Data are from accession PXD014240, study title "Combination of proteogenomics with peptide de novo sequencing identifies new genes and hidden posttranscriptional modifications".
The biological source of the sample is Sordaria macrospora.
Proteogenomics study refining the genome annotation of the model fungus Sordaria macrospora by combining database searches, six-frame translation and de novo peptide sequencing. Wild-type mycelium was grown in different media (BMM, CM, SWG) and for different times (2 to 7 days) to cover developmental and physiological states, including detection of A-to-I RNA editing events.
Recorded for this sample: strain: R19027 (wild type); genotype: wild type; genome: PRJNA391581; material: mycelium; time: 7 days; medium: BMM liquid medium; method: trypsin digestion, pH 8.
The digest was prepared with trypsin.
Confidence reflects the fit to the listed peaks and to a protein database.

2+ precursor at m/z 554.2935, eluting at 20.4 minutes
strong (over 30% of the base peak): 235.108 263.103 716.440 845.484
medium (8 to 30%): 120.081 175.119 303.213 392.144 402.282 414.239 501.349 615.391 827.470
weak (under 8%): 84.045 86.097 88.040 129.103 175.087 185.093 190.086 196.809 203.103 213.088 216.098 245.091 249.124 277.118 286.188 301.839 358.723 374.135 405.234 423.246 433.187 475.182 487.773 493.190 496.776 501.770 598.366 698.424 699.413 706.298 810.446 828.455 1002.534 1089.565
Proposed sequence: DFETNVVKR (confident, 99%)
Chemical formula: C48H78N14O16
Protein: PH domain-containing protein (SMACR_06313, A0A8S9A2Y7)
Taxon: Sordaria macrospora
Observed mass: 1106.572 Da
Residues the ladder does not order: none
Matched peaks:
ion	m/z
Imm-E-18	84.045
a1	88.040
Imm-F	120.081
y1	175.119
int TN	216.098
a2	235.108
b2-18	245.091
int FE-28	249.124
b2	263.103
int FE	277.118
y2-17	286.188
y2	303.213
y6(2+)	358.723
b3-18	374.135
b3	392.144
y3	402.282
y7-18(2+)	414.239
y7(2+)	423.246
b4-18	475.182
y8-18(2+)	487.773
b4	493.190
y8(2+)	496.776
y4	501.349
y5-17	598.366
y5	615.391
y6-18	698.424
y6-17	699.413
b6	706.298
y6	716.440
y7-18	827.470
y7-17	828.455
y7	845.484